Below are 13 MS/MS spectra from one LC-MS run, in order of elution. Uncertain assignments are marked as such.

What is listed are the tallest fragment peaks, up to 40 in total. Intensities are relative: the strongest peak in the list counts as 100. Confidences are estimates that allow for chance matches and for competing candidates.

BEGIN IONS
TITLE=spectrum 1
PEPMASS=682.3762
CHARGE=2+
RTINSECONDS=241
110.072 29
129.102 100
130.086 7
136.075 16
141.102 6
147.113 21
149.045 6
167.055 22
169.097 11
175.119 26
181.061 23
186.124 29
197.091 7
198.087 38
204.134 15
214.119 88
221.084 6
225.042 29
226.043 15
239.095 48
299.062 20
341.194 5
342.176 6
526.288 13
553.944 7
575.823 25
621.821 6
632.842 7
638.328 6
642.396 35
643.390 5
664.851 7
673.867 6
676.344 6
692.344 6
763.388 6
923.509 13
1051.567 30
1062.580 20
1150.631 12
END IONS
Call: VNVGAGSHPNK[+57.0215]VK [70%]
What each peak is:
| m/z | ion |
|---|---|
| 147.113 | y1+ |
| 642.396 | y5+ |
| 923.509 | y8+ |
| 1051.567 | y10+ |
| 526.288 | y10++ |
| 1150.631 | y11+ |
| 575.823 | y11++ |
| 632.842 | y12++ |
| 214.119 | b2+ |
| 129.102 | y1-H2O+ |
| 130.086 | y1-NH3+ |
| 197.091 | b2-NH3+ |
| 186.124 | a2+ |
| 673.867 | precursor-NH3++ |
| 342.176 | internal-NVGA |
| 110.072 | imm. H |

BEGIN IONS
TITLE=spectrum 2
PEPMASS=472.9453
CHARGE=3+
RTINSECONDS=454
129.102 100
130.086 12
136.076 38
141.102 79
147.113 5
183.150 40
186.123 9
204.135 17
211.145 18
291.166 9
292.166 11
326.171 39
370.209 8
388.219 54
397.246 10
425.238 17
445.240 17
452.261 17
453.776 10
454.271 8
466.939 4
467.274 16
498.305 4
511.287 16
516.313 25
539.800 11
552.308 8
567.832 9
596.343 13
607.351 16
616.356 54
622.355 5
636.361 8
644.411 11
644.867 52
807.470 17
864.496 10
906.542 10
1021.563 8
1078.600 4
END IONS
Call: [+57.0215]-KPLDVYKKPSGK [60%] / KPLD[+57.0215]VYKKPSGK [5%] / K[+57.0215]PLDVYKKPSGK [5%]
Positional isomers that this scan does not fully resolve.
What each peak is, assuming the first:
| m/z | ion |
|---|---|
| 147.113 | y1+ |
| 204.135 | y2+ |
| 291.166 | y3+ |
| 388.219 | y4+ |
| 516.313 | y5+ |
| 644.411 | y6+ |
| 807.470 | y7+ |
| 906.542 | y8+ |
| 453.776 | y8++ |
| 1021.563 | y9+ |
| 567.832 | y10++ |
| 616.356 | y11++ |
| 186.123 | b1+ |
| 511.287 | b4+ |
| 607.351 | b10++ |
| 129.102 | y1-H2O+ |
| 130.086 | y1-NH3+ |
| 370.209 | y4-H2O+ |
| 498.305 | y5-H2O+ |
| 466.939 | precursor-H2O+++ |
| 467.274 | precursor-NH3+++ |
| 183.150 | internal-PL-CO |
| 211.145 | internal-PL |
| 292.166 | internal-YK |
| 326.171 | internal-PLD |
| 425.238 | internal-PLDV |
| 136.076 | imm. Y |

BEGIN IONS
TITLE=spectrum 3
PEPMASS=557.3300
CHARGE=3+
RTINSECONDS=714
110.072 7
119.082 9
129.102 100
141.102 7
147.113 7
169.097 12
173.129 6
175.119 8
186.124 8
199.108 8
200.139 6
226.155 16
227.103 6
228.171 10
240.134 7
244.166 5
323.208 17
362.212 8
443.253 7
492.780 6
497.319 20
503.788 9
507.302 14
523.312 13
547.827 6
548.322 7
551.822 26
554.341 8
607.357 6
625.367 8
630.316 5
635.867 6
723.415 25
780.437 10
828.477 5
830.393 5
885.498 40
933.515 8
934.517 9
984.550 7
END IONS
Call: unidentified

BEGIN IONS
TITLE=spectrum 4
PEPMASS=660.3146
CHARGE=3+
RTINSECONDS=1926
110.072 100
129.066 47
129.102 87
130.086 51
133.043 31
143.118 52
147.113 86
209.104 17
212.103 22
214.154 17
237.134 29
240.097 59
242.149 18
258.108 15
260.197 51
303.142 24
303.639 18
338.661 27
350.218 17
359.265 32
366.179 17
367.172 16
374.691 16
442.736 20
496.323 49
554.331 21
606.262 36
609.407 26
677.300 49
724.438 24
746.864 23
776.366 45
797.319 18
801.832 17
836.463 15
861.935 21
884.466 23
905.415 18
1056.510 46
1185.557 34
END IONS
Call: QQ[+0.9840]TQHAVEGDC[+57.0215]DIHVLK [55%] / Q[+0.9840]QTQHAVEGDC[+57.0215]DIHVLK [35%] / QQTQ[+0.9840]HAVEGDC[+57.0215]DIHVLK [5%]
Positional isomers that this scan does not fully resolve.
What each peak is, assuming the first:
| m/z | ion |
|---|---|
| 147.113 | y1+ |
| 260.197 | y2+ |
| 359.265 | y3+ |
| 496.323 | y4+ |
| 609.407 | y5+ |
| 724.438 | y6+ |
| 884.466 | y7+ |
| 442.736 | y7++ |
| 1056.510 | y9+ |
| 1185.557 | y10+ |
| 746.864 | y13++ |
| 258.108 | b2+ |
| 129.102 | y1-H2O+ |
| 130.086 | y1-NH3+ |
| 240.097 | b2-H2O+ |
| 606.262 | b5-H2O+ |
| 677.300 | b6-H2O+ |
| 776.366 | b7-H2O+ |
| 905.415 | b8-H2O+ |
| 801.832 | b14-H2O++ |
| 209.104 | internal-HA |
| 237.134 | internal-HV |
| 350.218 | internal-IHV |
| 366.179 | internal-DIH |
| 367.172 | internal-TQH |
| 110.072 | imm. H |
| 133.043 | imm. C(cam) |

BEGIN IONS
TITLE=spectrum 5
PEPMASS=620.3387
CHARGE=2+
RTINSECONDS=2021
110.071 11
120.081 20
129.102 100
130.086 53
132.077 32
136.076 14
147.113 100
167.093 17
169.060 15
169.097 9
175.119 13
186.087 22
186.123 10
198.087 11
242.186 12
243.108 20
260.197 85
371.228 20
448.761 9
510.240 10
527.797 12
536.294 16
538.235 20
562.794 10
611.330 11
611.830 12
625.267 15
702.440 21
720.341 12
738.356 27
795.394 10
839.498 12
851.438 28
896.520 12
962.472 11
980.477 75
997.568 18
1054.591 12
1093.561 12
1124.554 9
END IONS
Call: none found

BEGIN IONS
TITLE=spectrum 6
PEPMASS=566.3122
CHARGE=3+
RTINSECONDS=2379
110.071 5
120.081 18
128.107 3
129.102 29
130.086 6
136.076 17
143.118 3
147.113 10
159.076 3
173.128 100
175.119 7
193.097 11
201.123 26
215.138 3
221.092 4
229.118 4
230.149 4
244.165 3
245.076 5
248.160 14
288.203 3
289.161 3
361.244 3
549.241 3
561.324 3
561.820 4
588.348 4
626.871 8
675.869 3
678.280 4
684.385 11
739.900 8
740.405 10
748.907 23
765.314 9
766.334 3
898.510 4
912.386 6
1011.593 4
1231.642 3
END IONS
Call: SLEDLQLTH[+57.0215]NKITK [55%] / SLEDLQLTHNK[+57.0215]ITK [15%]
Positional isomers that this scan does not fully resolve.
What each peak is, assuming the first:
| m/z | ion |
|---|---|
| 147.113 | y1+ |
| 248.160 | y2+ |
| 361.244 | y3+ |
| 898.510 | y7+ |
| 1011.593 | y8+ |
| 626.871 | y10++ |
| 684.385 | y11++ |
| 748.907 | y12++ |
| 201.123 | b2+ |
| 129.102 | y1-H2O+ |
| 130.086 | y1-NH3+ |
| 230.149 | y2-H2O+ |
| 561.324 | y9-H2O++ |
| 561.820 | y9-NH3++ |
| 675.869 | y11-NH3++ |
| 739.900 | y12-H2O++ |
| 173.128 | a2+ |
| 215.138 | internal-LT |
| 229.118 | internal-DL |
| 245.076 | internal-ED |
| 110.071 | imm. H |
| 740.405 | y12-H2O++ isotope |

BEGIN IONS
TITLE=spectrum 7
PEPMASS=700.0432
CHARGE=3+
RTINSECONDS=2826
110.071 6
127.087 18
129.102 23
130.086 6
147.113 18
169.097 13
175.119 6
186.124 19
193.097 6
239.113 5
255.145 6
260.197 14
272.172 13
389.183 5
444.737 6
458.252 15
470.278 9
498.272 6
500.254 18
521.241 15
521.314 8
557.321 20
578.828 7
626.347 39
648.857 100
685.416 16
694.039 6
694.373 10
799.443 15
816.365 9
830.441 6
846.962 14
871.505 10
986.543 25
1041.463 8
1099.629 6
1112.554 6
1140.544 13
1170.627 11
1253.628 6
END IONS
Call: [+57.0215]-GYKHTLNQIDSVKVWPR [45%] / GYK[+57.0215]HTLNQIDSVKVWPR [20%]
Positional isomers that this scan does not fully resolve.
What each peak is, assuming the first:
| m/z | ion |
|---|---|
| 175.119 | y1+ |
| 272.172 | y2+ |
| 458.252 | y3+ |
| 557.321 | y4+ |
| 685.416 | y5+ |
| 986.543 | y8+ |
| 1099.629 | y9+ |
| 846.962 | y14++ |
| 500.254 | b8++ |
| 255.145 | y2-NH3+ |
| 389.183 | b3-NH3+ |
| 694.039 | precursor-H2O+++ |
| 694.373 | precursor-NH3+++ |
| 110.071 | imm. H |

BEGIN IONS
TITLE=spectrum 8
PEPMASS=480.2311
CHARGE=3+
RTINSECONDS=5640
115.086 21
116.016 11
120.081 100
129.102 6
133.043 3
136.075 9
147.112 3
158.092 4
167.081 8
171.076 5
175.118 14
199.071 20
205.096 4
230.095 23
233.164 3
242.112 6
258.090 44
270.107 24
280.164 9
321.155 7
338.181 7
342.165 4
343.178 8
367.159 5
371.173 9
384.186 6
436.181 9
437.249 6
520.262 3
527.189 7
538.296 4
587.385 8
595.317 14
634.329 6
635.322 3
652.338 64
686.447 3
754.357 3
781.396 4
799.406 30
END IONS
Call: [+26.0157]-DGAPC[+57.0215]IFGGTVYR [90%]
What each peak is:
| m/z | ion |
|---|---|
| 175.118 | y1+ |
| 338.181 | y2+ |
| 437.249 | y3+ |
| 538.296 | y4+ |
| 595.317 | y5+ |
| 652.338 | y6+ |
| 799.406 | y7+ |
| 199.071 | b2+ |
| 270.107 | b3+ |
| 367.159 | b4+ |
| 527.189 | b5+ |
| 158.092 | y1-NH3+ |
| 321.155 | y2-NH3+ |
| 634.329 | y6-H2O+ |
| 781.396 | y7-H2O+ |
| 171.076 | a2+ |
| 242.112 | a3+ |
| 205.096 | internal-FG |
| 230.095 | internal-PC[+57.0215]-CO |
| 258.090 | internal-PC[+57.0215] |
| 371.173 | internal-PC[+57.0215]I |
| 120.081 | imm. F |
| 133.043 | imm. C(cam) |
| 136.075 | imm. Y |

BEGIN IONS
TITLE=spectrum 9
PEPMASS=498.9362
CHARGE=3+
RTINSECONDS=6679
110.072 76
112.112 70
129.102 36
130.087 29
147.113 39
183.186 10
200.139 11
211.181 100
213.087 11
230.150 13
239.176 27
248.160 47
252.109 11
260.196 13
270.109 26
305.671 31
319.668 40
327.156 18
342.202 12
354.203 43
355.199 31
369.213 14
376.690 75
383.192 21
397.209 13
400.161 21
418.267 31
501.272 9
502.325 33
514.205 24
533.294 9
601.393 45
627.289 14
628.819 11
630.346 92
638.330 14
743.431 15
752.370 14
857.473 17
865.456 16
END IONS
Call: [+26.0157]-VLDFHNLPDGITK [90%]
What each peak is:
| m/z | ion |
|---|---|
| 147.113 | y1+ |
| 248.160 | y2+ |
| 418.267 | y4+ |
| 533.294 | y5+ |
| 630.346 | y6+ |
| 743.431 | y7+ |
| 857.473 | y8+ |
| 628.819 | y11++ |
| 239.176 | b2+ |
| 354.203 | b3+ |
| 501.272 | b4+ |
| 638.330 | b5+ |
| 319.668 | b5++ |
| 752.370 | b6+ |
| 376.690 | b6++ |
| 865.456 | b7+ |
| 129.102 | y1-H2O+ |
| 130.087 | y1-NH3+ |
| 230.150 | y2-H2O+ |
| 211.181 | a2+ |
| 213.087 | internal-PD |
| 252.109 | internal-HN |
| 270.109 | internal-PDG |
| 383.192 | internal-LPDG |
| 400.161 | internal-DFH |
| 514.205 | internal-DFHN |
| 110.072 | imm. H |

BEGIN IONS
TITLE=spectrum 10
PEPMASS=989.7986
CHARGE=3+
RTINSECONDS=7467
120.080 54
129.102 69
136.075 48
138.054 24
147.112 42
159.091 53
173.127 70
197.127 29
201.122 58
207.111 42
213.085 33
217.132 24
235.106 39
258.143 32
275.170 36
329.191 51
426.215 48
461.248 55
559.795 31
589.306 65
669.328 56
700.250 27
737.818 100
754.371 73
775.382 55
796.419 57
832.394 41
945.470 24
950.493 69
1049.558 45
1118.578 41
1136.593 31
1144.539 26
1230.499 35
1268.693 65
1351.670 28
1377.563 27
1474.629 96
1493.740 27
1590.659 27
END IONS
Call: SFIKDYPVVSIEDPFD[-18.0106]QDDWGAWQK [30%] / SFIKDYPVVSIEDPFDQD[-18.0106]DWGAWQK [30%] / SFIKDYPVVSIEDPFDQDD[-18.0106]WGAWQK [30%]
Positional isomers that this scan does not fully resolve.
What each peak is, assuming the first:
| m/z | ion |
|---|---|
| 147.112 | y1+ |
| 275.170 | y2+ |
| 461.248 | y3+ |
| 589.306 | y5+ |
| 775.382 | y6+ |
| 1230.499 | y10+ |
| 1474.629 | y12+ |
| 737.818 | y12++ |
| 235.106 | b2+ |
| 754.371 | b6+ |
| 426.215 | b7++ |
| 950.493 | b8+ |
| 1049.558 | b9+ |
| 1136.593 | b10+ |
| 1493.740 | b13+ |
| 129.102 | y1-H2O+ |
| 258.143 | y2-NH3+ |
| 1118.578 | b10-H2O+ |
| 559.795 | b10-H2O++ |
| 207.111 | a2+ |
| 173.127 | internal-SI-CO |
| 197.127 | internal-PV |
| 201.122 | internal-SI |
| 213.085 | internal-DP |
| 700.250 | internal-PFD[-18.0106]QDD |
| 120.080 | imm. F |
| 136.075 | imm. Y |
| 159.091 | imm. W |

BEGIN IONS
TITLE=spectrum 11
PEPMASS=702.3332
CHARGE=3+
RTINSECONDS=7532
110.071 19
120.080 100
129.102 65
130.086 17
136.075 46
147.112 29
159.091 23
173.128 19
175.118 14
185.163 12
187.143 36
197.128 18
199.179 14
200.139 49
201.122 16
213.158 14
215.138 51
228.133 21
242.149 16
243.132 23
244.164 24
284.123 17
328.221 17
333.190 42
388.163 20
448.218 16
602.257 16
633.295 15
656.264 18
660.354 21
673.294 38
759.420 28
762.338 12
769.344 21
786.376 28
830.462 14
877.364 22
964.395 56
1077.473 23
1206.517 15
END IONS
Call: [+57.0215]-GLC[+57.0215]VDALIELSDENADWK [65%]
What each peak is:
| m/z | ion |
|---|---|
| 147.112 | y1+ |
| 333.190 | y2+ |
| 448.218 | y3+ |
| 633.295 | y5+ |
| 762.338 | y6+ |
| 877.364 | y7+ |
| 964.395 | y8+ |
| 1077.473 | y9+ |
| 1206.517 | y10+ |
| 228.133 | b2+ |
| 388.163 | b3+ |
| 602.257 | b5+ |
| 673.294 | b6+ |
| 786.376 | b7+ |
| 129.102 | y1-H2O+ |
| 130.086 | y1-NH3+ |
| 200.139 | a2+ |
| 173.128 | internal-LS-CO |
| 201.122 | internal-LS |
| 215.138 | internal-IE-CO |
| 243.132 | internal-IE |
| 159.091 | imm. W |

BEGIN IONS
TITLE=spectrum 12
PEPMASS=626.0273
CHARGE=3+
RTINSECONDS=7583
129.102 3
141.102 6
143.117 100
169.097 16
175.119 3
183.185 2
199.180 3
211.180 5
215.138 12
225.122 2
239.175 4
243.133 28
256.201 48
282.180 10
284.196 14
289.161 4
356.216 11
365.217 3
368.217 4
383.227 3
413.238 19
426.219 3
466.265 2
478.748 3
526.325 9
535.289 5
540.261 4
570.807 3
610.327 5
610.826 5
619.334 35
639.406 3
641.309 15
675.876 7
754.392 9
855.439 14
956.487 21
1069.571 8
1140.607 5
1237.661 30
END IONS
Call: [+57.0215]-ILELLPALTTLTNHNR [70%]
What each peak is:
| m/z | ion |
|---|---|
| 175.119 | y1+ |
| 289.161 | y2+ |
| 426.219 | y3+ |
| 540.261 | y4+ |
| 641.309 | y5+ |
| 754.392 | y6+ |
| 855.439 | y7+ |
| 956.487 | y8+ |
| 478.748 | y8++ |
| 1069.571 | y9+ |
| 535.289 | y9++ |
| 1140.607 | y10+ |
| 570.807 | y10++ |
| 1237.661 | y11+ |
| 619.334 | y11++ |
| 675.876 | y12++ |
| 284.196 | b2+ |
| 413.238 | b3+ |
| 526.325 | b4+ |
| 639.406 | b5+ |
| 610.327 | y11-H2O++ |
| 610.826 | y11-NH3++ |
| 143.117 | a1+ |
| 256.201 | a2+ |
| 141.102 | internal-PA-CO |
| 169.097 | internal-PA |
| 215.138 | internal-LT |
| 225.122 | internal-LE-H2O |
| 243.133 | internal-LE |
| 282.180 | internal-LPA |
| 356.216 | internal-LEL |
| 383.227 | internal-PALT |

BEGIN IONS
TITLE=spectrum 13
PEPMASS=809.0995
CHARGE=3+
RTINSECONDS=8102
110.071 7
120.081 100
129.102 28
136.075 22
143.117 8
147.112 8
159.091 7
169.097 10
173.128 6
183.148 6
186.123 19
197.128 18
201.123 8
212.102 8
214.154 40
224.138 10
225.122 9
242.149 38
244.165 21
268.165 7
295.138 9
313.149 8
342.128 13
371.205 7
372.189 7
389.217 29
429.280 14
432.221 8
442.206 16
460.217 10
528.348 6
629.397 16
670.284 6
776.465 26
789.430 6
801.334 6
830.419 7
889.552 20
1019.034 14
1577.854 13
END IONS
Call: QLFPGGTFPEDFSILFTVK[+57.0215]PK [90%]
What each peak is:
| m/z | ion |
|---|---|
| 147.112 | y1+ |
| 244.165 | y2+ |
| 429.280 | y3+ |
| 528.348 | y4+ |
| 629.397 | y5+ |
| 776.465 | y6+ |
| 889.552 | y7+ |
| 1577.854 | y13+ |
| 789.430 | y13++ |
| 1019.034 | y18++ |
| 242.149 | b2+ |
| 389.217 | b3+ |
| 129.102 | y1-H2O+ |
| 224.138 | b2-H2O+ |
| 225.122 | b2-NH3+ |
| 371.205 | b3-H2O+ |
| 372.189 | b3-NH3+ |
| 830.419 | b8-H2O+ |
| 214.154 | a2+ |
| 173.128 | internal-SI-CO |
| 201.123 | internal-SI |
| 212.102 | internal-PGG |
| 313.149 | internal-PGGT |
| 342.128 | internal-PED |
| 460.217 | internal-PGGTF |
| 120.081 | imm. F |

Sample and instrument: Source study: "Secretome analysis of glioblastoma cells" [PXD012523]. Species sampled: Homo sapiens. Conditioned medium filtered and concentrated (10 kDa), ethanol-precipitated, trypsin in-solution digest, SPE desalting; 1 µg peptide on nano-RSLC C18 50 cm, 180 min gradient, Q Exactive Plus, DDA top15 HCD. Conditions of this sample: strain: LN308 glioblastoma cell line; material: conditioned medium (secretome); medium: serum-free DMEM; extract: ethanol-precipitated proteins, tryptic digest. Peptides were generated by digestion with trypsin. Fragmentation: HCD.